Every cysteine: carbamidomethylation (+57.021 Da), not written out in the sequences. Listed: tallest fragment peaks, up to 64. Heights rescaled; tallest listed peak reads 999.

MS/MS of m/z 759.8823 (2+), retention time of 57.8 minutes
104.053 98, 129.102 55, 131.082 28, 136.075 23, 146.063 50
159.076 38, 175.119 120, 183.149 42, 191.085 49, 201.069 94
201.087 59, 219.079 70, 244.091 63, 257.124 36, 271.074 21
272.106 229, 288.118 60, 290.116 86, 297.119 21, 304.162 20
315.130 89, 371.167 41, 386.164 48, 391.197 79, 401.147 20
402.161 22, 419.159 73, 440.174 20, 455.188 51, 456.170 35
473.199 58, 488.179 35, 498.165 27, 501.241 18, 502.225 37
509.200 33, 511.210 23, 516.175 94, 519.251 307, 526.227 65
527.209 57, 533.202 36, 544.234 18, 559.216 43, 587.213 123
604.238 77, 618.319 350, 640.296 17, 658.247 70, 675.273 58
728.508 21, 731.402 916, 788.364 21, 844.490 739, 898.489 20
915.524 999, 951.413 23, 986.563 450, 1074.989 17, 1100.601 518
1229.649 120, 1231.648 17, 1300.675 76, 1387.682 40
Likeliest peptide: MSAENAAILVQSER (confidence 99%)
PTMs: none
Calculated mass: 1517.7508 Da
Precursor error: -0.5 ppm
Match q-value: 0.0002
Source protein: Male fertility factor kl5 (kl-5, Q5LJN5)
Location: 3520-3533
Organism: Drosophila melanogaster
Annotated peaks: M immonium (104.05), SA-CO internal (131.08), SA internal (159.08), y1 (175.12), a2 (191.09), b2-H2O (201.07), AE internal (201.09), b2 (219.08), EN internal (244.09), NAA internal (257.12), b3-H2O (272.11), SAE internal (288.12), b3 (290.12), AEN-H2O internal (297.12), y2 (304.16), AEN internal (315.13), AENA internal (386.16), y3 (391.20), b4-H2O (401.15), SAEN internal (402.16), b4 (419.16), y4-H2O (501.24), y4-NH3 (502.23), b5-NH3 (516.18), y4 (519.25), b5 (533.20), b6-NH3 (587.21), b6 (604.24), y5 (618.32), b7-NH3 (658.25), b7 (675.27), y6 (731.40), b8 (788.36), y7 (844.49), y8-NH3 (898.49), y8 (915.52), y9 (986.56), y10 (1100.60), y11 (1229.65), y12 (1300.68)

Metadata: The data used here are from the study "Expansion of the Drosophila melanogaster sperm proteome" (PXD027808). Taxon: Drosophila melanogaster. Sample details: strain: w1118; material: sperm from seminal vesicles; time: 7 days old; medium: cornmeal medium. Digestion: trypsin. MS instrument: Q Exactive.